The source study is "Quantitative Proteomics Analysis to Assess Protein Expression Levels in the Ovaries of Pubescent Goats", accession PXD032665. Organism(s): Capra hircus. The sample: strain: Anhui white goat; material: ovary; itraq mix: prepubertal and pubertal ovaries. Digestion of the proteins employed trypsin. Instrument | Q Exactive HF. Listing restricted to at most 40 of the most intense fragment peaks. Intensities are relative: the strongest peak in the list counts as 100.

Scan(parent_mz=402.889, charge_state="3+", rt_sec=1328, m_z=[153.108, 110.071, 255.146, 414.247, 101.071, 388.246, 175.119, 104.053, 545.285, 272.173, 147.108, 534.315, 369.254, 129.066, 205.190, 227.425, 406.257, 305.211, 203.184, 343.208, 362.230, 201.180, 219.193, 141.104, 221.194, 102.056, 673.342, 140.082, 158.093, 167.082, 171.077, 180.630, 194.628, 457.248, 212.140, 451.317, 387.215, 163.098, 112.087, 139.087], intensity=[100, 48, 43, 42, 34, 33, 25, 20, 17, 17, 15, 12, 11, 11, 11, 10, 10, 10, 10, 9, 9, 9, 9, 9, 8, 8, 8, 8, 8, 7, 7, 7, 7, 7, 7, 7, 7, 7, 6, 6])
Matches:
1. (itraq8)-TQQMAAPR	0.99
Chemical formula: C43[13C]7H87N16[15N]O15S | Bonds covered: 7 of 7 | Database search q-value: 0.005 | From protein: Pre-mRNA-processing factor 17 (CDC40, A0A452F1G5) | Position in protein: 101-108 | Organism: Capra hircus | Observed mass: 1205.645 Da
Peak labels:
* 175.119 = y1
* 272.173 = y2
* 343.208 = y3
* 414.247 = y4
* 545.285 = y5
* 673.342 = y6
* 406.257 = b1
* 534.315 = b2
* 158.093 = y1-NH3
* 255.146 = y2-NH3
* 101.071 = Q immonium
* 104.053 = M immonium
* 112.087 = R-NH3 immonium
* 305.211 = cleaved tag